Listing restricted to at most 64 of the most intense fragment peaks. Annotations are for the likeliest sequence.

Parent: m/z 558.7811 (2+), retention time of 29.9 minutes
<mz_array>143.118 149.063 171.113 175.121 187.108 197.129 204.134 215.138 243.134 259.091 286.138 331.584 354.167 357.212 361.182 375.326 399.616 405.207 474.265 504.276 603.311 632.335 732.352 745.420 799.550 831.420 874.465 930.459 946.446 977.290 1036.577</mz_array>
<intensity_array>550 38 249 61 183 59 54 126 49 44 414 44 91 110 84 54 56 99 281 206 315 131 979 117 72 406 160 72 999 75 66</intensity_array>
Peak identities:
361.182: y3
474.265: y4
603.311: y5
732.352: y6
831.420: y7
946.446: y8
171.113: b2
286.138: b3
143.118: a2
215.138: int(EI-CO)
243.134: int(EI)
259.091: int(EE)
Best hit: GIDVEEIRGE
Certainty: 99%
Runners-up: -
Molecular formula: C46H77N13O19
Precursor mass error: +1.6 ppm
Intensity explained: 72%
Bond coverage: 6 of 9
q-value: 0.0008
Cleavage: one end was not made by the enzyme

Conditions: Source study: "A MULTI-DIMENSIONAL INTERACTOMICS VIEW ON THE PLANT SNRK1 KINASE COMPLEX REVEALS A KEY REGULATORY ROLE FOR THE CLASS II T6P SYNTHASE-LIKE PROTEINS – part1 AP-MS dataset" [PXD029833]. The specimen is from Arabidopsis thaliana. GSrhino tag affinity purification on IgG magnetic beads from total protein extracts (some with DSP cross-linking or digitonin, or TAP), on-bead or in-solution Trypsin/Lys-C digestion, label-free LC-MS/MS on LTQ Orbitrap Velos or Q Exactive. Proteins were subjected to digestion with trypsin.